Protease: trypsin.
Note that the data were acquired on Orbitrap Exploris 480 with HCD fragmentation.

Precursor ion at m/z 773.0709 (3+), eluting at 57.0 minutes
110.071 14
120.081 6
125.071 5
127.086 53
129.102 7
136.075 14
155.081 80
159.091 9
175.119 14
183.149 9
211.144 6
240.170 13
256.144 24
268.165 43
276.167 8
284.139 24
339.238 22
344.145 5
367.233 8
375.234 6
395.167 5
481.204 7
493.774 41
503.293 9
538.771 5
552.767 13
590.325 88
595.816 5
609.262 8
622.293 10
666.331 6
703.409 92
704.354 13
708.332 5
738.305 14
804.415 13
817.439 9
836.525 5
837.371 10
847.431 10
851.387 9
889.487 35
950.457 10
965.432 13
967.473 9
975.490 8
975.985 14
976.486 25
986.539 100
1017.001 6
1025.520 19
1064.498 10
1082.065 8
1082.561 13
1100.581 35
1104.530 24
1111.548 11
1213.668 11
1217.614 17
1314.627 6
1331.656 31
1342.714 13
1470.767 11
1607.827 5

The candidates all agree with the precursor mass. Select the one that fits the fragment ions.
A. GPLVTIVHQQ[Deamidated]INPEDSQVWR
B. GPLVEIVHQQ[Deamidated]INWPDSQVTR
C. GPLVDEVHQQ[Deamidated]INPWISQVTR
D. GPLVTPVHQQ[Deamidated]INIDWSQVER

Answer: C

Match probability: 90%
Competing matches: GPLVDEVHQ[Deamidated]QINPWISQVTR (5%)
Marked peaks (first sequence): y1 +R at 175.119 | y2 +T at 276.167 | y3 +V at 375.234 | y4 +Q at 503.293 | y5 +S at 590.325 | y6 +I at 703.409 | y7 +W at 889.487 | y8 +P at 986.539 | y8 2+ at 493.774 | y9 +N at 1100.581 | y10 +I at 1213.668 | y11 +Q[Deamidated] at 1342.714 | y12 +Q at 1470.767 | y13 +H at 1607.827 | y13 2+ at 804.415 | y16 2+ +DEV at 975.985 | y17 2+ +V at 1025.520 | y18 2+ +L at 1082.065 | b2 +GP at 155.081 | b3 +L at 268.165 | b4 +V at 367.233 | b8 at 847.431 | b9 +Q at 975.490 | b10 +Q[Deamidated] at 1104.530 | b10 2+ at 552.767 | b11 +I at 1217.614 | b12 +N at 1331.656 | b12 2+ at 666.331 | y16-NH3 2+ at 967.473 | y17-NH3 2+ at 1017.001 | b12-NH3 at 1314.627 | a2 at 127.086 | a3 at 240.170 | a4 at 339.238 | internal PL-CO at 183.149 | internal PL at 211.144 | internal PW-CO at 256.144 | internal PW at 284.139 | internal VDE at 344.145 | internal HQQ[Deamidated] at 395.167 | internal DEVH at 481.204 | imm(H) at 110.071 | imm(W) at 159.091 | y16 2+ 13C at 976.486 | y18 2+ 13C at 1082.561